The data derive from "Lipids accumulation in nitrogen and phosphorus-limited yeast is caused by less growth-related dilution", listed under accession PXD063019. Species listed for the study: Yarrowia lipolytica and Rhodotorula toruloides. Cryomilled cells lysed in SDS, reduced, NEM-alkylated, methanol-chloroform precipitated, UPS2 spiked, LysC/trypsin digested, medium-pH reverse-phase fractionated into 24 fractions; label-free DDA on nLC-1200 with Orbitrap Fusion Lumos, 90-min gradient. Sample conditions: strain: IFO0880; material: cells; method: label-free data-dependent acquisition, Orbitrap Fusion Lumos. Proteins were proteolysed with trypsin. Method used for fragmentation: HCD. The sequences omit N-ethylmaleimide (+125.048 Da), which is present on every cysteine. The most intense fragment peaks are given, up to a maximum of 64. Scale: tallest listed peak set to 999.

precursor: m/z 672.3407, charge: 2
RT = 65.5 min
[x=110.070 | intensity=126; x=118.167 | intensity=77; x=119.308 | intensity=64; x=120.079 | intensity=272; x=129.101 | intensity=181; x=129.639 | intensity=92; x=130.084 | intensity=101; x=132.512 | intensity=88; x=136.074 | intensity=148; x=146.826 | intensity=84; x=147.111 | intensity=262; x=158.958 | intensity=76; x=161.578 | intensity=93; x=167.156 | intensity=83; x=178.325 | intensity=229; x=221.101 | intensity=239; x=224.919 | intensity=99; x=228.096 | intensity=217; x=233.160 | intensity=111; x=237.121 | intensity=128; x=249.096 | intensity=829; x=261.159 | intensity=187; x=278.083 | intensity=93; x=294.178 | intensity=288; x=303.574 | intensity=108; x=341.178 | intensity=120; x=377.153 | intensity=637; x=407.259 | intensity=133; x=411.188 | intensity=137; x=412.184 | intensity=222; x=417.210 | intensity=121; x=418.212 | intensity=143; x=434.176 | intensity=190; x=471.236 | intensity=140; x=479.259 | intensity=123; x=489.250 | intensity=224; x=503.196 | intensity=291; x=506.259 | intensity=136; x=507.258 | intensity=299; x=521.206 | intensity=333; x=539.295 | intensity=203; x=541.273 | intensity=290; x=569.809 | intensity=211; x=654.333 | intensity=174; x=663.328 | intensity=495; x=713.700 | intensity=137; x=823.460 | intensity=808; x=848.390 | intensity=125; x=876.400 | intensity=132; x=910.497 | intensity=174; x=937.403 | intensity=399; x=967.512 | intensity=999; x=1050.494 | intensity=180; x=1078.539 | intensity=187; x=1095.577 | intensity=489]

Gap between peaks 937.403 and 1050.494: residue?
The spacing of 113.091 matches leucine or isoleucine (L/I), whose residue mass is 113.084.

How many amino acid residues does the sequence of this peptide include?
12 residues long.

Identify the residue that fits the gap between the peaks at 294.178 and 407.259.
Delta = 113.081; match: leucine or isoleucine (L/I) (residue mass 113.084).

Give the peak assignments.
y(1) (147.111), y(2) (294.178), y(3) (407.259), y(7) (823.460), y(8) (910.497), y(9) (967.512), y(10) (1095.577), b(2) (249.096), b(3) (377.153), b(4) (434.176), b(5) (521.206), b(9) (937.403), b(10) (1050.494), y(1)-H2O (129.101), y(1)-NH3 (130.084), y(10)-NH3 (1078.539), y(10)-H2O++ (539.295), b(5)-H2O (503.196), a(2) (221.101), precursor-H2O++ (663.328), int LF (261.159), int PTFA (417.210), int FALF (479.259), immonium H (110.070), immonium F (120.079)

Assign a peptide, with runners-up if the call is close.
  [-17.0265]-QHQGSPTFALFK (99%)

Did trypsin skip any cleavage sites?
None were missed.